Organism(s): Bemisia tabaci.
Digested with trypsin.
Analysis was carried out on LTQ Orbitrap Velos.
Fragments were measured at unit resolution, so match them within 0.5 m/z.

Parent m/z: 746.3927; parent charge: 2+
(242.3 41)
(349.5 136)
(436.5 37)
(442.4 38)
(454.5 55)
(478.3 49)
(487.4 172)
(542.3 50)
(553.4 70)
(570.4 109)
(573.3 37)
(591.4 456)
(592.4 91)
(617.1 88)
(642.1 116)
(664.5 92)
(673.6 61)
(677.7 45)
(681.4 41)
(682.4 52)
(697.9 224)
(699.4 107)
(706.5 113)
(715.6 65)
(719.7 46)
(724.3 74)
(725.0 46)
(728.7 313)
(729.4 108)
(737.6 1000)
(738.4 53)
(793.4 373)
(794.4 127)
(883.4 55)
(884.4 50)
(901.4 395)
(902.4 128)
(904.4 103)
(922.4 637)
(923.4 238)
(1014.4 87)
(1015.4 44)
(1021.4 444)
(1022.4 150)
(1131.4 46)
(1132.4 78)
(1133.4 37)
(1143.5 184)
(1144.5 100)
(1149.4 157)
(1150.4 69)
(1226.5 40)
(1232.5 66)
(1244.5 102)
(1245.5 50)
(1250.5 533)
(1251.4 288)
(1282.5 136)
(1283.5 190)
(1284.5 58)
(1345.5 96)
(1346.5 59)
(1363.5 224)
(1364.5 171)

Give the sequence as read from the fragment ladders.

For the precursor at m/z 746.3927 in charge state 2+, the neutral mass is 1490.771 Da.

Stepping through the y ions from the C-terminus, beginning from water plus a proton (19.018):
y 478.3: +459.3 = a gap, not read here
y 591.4: +113.1 = L/I
y 706.5: +115.1 = D
y 793.4: +86.9 = S
y 922.4: +129.0 = E
y 1021.4: +99.0 = V
y 1149.4: +128.0 = K/Q
y 1250.5: +101.1 = T
y 1363.5: +113.0 = L/I
Taking the last y ion from MH+ leaves 128.3 = K/Q

b series | from N-terminus | start H+ (1.007):
b2 242.3: +241.3 = possibly K/Q + L/I (order not shown)
b 570.4: +328.1 = a gap, not read here
b 699.4: +129.0 = E
b 901.4: +202.0 = possibly A + M, or D + S, or T + T (order not shown)
b 1014.4: +113.0 = L/I
b 1143.5: +129.1 = E
b 1244.5: +101.0 = T
b 1345.5: +101.0 = T
Beyond the last b ion, up to the whole peptide (MH+, less water): 128.3 = K/Q

The matched sequence, KLTQVESDLETTK, has a theoretical mass of 1490.783 Da. Telling L from I or K from Q takes more than these masses.

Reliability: 90%
Assignments: b2 (242.3) | y4 (478.3) | a5 (542.3) | b5-NH3 (553.4) | b5 (570.4) | y5-H2O (573.3) | y5 (591.4) | y5 isotope (592.4) | b6-H2O (681.4) | b6 (699.4) | y6 (706.5) | prec-H2O++ (737.6) | y7 (793.4) | y7 isotope (794.4) | b8-H2O (883.4) | b8 (901.4) | b8 isotope (902.4) | y8-H2O (904.4) | y8 (922.4) | y8 isotope (923.4) | b9 (1014.4) | b9 isotope (1015.4) | y9 (1021.4) | y9 isotope (1022.4) | y10-H2O (1131.4) | y10-NH3 (1132.4) | y10-NH3 isotope (1133.4) | b10 (1143.5) | b10 isotope (1144.5) | y10 (1149.4) | y10 isotope (1150.4) | b11-H2O (1226.5) | y11-H2O (1232.5) | b11 (1244.5) | b11 isotope (1245.5) | y11 (1250.5) | y11 isotope (1251.4) | b12 (1345.5) | b12 isotope (1346.5) | y12 (1363.5) | y12 isotope (1364.5)